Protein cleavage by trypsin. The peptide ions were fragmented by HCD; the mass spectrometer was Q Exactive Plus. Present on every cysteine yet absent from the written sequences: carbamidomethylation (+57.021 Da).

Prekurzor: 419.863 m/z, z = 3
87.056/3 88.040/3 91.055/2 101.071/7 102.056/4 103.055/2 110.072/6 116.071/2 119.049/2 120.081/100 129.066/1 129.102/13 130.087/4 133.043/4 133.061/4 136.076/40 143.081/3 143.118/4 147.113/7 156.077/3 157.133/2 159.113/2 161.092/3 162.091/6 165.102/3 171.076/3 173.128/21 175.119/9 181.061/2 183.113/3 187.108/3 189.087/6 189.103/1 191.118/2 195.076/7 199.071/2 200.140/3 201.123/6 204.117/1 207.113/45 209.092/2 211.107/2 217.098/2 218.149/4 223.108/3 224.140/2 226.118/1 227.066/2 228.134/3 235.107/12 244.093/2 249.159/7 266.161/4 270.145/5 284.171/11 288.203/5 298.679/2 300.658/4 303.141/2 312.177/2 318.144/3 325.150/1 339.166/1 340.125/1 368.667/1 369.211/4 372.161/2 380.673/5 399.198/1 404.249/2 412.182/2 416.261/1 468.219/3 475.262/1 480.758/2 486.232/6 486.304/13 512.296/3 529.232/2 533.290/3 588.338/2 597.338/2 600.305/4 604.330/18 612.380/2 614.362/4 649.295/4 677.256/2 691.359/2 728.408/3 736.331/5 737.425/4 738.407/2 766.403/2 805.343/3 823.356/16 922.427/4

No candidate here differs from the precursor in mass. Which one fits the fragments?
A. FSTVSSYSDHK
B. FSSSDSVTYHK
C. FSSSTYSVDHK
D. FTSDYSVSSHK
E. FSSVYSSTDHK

A.

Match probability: 0.99
Peak identities: y1 = 147.113, y2 = 284.171, y3 = 399.198, y4 = 486.232, y5 = 649.295, y5^2+ = 325.150, y6 = 736.331, y6^2+ = 368.667, y7 = 823.356, y7^2+ = 412.182, y8 = 922.427, b2 = 235.107, y1-H2O = 129.102, y1-NH3 = 130.087, y2-H2O = 266.161, y4-H2O = 468.219, y7-H2O = 805.343, b2-H2O = 217.098, b3-H2O = 318.144, a2 = 207.113, int VS-CO = 159.113, int ST-CO = 161.092, int ST-H2O = 171.076, int TV-CO = 173.128, int TV-H2O = 183.113, int VS = 187.108, int ST = 189.087, int TV = 201.123, int SDH = 340.125, imm. D = 88.040, imm. H = 110.072, imm. F = 120.081, imm. Y = 136.076